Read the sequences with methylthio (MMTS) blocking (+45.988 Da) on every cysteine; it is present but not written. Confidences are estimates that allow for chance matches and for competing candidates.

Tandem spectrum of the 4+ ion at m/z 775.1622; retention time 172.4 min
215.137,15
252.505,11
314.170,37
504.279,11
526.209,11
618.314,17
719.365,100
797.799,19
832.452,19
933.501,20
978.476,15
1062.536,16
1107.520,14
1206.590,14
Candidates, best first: {"VVDPETTLFLIASKTFTTAETITNANTAK": "90%"}
Formula: C138H225N33O47 | Monoisotopic mass: 3096.6231 Da | Error: -1.1 ppm | Explained intensity: 74% | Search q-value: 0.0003 | Protein: Glucose-6-phosphate isomerase (PGI1, P12709) | Location: 206-234 | Species: Saccharomyces cerevisiae | Neutral mass: 3096.620 Da | Order taken from the database: V1-D3, P4-A19, A25-K29
Interpreted peaks:
- internal TL, 215.137
- b3, 314.170
- y5, 504.279
- y6, 618.314
- y7, 719.365
- y8, 832.452
- y9, 933.501
- y10, 1062.536

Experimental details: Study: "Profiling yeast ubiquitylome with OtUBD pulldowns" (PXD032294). The origin of the sample is Saccharomyces cerevisiae. Conditions of this sample: material: whole cell lysate, affinity pulldown eluate; medium: YPD; time: mid-exponential phase. The protein sample was treated with trypsin for digestion. MS used: Q Exactive.